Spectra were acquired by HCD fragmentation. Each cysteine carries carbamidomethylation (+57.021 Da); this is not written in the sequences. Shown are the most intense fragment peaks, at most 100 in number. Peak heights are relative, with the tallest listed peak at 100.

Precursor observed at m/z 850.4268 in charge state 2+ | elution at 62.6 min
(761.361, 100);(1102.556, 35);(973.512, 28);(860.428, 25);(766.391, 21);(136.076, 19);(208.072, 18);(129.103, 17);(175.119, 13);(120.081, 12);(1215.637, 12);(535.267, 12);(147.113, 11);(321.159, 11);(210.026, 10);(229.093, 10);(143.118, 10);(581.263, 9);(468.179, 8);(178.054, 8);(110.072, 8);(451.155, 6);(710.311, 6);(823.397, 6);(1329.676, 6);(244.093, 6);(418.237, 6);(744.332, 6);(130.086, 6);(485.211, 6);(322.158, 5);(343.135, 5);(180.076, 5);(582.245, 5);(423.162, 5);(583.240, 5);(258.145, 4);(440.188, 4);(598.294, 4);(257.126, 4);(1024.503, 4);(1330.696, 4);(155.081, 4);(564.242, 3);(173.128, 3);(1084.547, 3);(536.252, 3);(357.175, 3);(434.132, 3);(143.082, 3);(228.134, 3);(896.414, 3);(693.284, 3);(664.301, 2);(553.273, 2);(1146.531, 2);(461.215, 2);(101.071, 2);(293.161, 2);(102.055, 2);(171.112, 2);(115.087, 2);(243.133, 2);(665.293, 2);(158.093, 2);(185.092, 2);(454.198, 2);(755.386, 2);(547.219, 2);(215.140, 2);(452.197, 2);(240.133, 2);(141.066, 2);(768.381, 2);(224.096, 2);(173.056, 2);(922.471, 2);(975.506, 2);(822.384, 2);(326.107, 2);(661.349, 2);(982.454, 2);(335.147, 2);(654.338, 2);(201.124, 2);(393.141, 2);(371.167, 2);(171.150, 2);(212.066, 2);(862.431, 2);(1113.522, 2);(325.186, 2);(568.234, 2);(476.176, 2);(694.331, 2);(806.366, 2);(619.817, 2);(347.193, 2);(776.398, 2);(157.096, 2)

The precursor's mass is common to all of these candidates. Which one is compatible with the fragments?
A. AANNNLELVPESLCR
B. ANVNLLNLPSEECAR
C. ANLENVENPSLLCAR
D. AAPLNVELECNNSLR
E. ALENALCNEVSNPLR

It's A: AANNNLELVPESLCR. Matched b and y fragment ions: 15 for A, 1 for B, 1 for C, 3 for D and 1 for E.

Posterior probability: 99%
Ions assigned:
- 102.055: imm E
- 115.087: a2+
- 143.082: b2+
- 158.093: y1-NH3+
- 173.128: internal SL-CO
- 175.119: y1+
- 201.124: internal SL
- 215.140: internal LE-CO
- 228.134: internal NL
- 229.093: internal NN
- 243.133: internal LE
- 257.126: b3+
- 335.147: y2+
- 343.135: internal NNN
- 357.175: internal NLE
- 371.167: b4+
- 468.179: b5-NH3+
- 485.211: b5+
- 535.267: y4+
- 581.263: b6-NH3+
- 598.294: b6+
- 664.301: y5+
- 710.311: b7-NH3+
- 744.332: y6-NH3+
- 761.361: y6+
- 823.397: b8-NH3+
- 860.428: y7+
- 922.471: b9-NH3+
- 973.512: y8+
- 1084.547: y9-H2O+
- 1102.556: y9+
- 1215.637: y10+
- 1329.676: y11+